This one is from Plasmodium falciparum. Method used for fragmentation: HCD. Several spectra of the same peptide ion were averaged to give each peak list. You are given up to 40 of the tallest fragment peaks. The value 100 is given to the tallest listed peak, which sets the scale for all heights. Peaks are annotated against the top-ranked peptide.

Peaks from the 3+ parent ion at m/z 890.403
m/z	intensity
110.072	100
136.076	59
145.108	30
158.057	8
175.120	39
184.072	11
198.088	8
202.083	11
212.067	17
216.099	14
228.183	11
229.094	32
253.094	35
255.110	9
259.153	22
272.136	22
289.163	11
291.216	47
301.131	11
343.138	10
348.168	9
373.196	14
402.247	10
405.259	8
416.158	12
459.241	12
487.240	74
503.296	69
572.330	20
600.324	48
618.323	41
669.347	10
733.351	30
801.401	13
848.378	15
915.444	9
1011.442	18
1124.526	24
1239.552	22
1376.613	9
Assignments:
y1 175.120
y2 289.163
y3 402.247
y4 503.296
y5 618.323
y6 733.351
y7 848.378
y8 1011.442
y9 1124.526
y10 1239.552
y11 1376.613
b1 259.153
b2 373.196
b3 487.240
b4 600.324
b6 801.401
b7 915.444
y2-NH3 272.136
b5-H2O 669.347
a3 459.241
a4 572.330
internal SN-H2O 184.072
internal NT-H2O 198.088
internal SN 202.083
internal NT 216.099
internal NN 229.094
internal HD 253.094
internal YH 301.131
internal YHD 416.158
imm(H) 110.072
imm(Y) 136.076
whole tag 145.108
Call: (itraq4)-NNNISNNTNYHDLYDDDTINR
Match confidence: 99%
Could also be: none
Modifications: an iTRAQ 4-plex tag on the N-terminus
Monoisotopic mass: 2668.1871 Da
Intensity explained: 88%
Order taken from the database: S5-N6, T8-Y10